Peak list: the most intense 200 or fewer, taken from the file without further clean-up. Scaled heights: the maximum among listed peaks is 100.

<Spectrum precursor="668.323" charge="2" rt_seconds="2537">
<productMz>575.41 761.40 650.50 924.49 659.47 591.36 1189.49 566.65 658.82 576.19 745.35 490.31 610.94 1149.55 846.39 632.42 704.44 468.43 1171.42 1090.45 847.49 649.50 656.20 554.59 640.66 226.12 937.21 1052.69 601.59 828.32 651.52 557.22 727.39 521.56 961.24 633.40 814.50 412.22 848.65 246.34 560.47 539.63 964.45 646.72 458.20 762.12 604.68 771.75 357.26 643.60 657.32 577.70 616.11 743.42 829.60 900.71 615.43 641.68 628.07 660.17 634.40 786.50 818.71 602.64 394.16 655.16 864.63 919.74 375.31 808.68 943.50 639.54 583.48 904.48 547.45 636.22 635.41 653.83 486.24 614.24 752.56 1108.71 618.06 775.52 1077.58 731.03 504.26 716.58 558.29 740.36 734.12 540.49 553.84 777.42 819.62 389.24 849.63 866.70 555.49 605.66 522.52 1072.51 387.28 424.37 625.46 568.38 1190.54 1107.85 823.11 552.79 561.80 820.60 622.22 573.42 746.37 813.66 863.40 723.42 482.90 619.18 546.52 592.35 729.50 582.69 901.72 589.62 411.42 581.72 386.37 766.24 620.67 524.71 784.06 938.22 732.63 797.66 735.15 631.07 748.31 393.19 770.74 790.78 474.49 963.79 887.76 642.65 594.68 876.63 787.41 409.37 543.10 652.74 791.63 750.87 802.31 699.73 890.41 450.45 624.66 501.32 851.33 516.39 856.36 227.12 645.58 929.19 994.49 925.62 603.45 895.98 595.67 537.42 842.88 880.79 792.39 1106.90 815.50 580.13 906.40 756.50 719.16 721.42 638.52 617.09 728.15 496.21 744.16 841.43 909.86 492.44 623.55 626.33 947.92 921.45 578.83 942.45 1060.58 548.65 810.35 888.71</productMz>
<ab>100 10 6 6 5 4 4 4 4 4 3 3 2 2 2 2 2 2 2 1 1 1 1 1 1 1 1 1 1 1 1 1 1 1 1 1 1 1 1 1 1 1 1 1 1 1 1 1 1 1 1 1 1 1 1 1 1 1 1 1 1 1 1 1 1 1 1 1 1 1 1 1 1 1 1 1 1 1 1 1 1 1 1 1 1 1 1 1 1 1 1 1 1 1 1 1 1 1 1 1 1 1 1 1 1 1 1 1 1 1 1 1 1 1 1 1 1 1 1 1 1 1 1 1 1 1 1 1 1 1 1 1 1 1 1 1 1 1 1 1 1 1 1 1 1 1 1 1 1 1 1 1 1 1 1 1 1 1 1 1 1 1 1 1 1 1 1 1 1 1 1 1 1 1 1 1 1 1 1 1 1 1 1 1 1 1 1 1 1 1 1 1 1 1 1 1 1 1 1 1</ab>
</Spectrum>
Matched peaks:
mz,ion
490.31,y4+
591.36,y5+
761.40,y7+
924.49,y8+
575.41,y10++
610.94,y11++
745.35,b7+
1189.49,b11+
659.47,prec-H2O++
592.35,y5+ 13C
746.37,b7+ 13C
925.62,y8+ 13C
1190.54,b11+ 13C
Candidates, best first: {"DAPQYGLTDEVK": "99%"}
Mods: none
Calculated mass: 1334.6354 Da
Measured neutral mass: 1334.631 Da
Order not shown by the fragments: P3-Q4, G6-L7, D9-V11

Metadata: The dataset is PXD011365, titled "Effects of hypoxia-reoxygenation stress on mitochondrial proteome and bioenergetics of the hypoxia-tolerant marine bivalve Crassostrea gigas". Species sampled: Magallana gigas. enzyme=trypsin. Fragmentation type: CID. Fragment tolerance: 0.5 m/z.